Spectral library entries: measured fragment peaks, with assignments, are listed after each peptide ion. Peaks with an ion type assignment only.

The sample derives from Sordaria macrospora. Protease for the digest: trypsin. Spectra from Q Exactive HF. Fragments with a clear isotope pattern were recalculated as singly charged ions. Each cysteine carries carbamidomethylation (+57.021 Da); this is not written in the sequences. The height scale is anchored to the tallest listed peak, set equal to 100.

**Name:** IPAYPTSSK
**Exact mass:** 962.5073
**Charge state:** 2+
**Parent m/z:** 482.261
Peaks
- 70.066 40 [imm P]
- 84.081 5 [imm K-NH3]
- 86.097 49 [imm L/I]
- 129.103 9 [y1-H2O]
- 130.087 4 [y1-NH3]
- 136.076 7 [imm Y]
- 141.103 23 [int(PA-CO)]
- 147.113 8 [y1]
- 169.097 36 [int(PA)]
- 183.150 8 [a2]
- 189.087 5 [int(TS)]
- 211.144 7 [b2]
- 234.145 3 [y2]
- 282.181 3 [b3]
- 321.177 4 [y3]
- 332.160 11 [int(PAY)]
- 373.175 2 [int(PTSS)]
- 422.224 3 [y4]
- 501.265 3 [y5-H2O]
- 519.278 42 [y5]
- 664.326 3 [y6-H2O]
- 682.342 25 [y6]
- 753.378 28 [y7]
- 850.431 100 [y8]
Confidence in the match: confident, 99%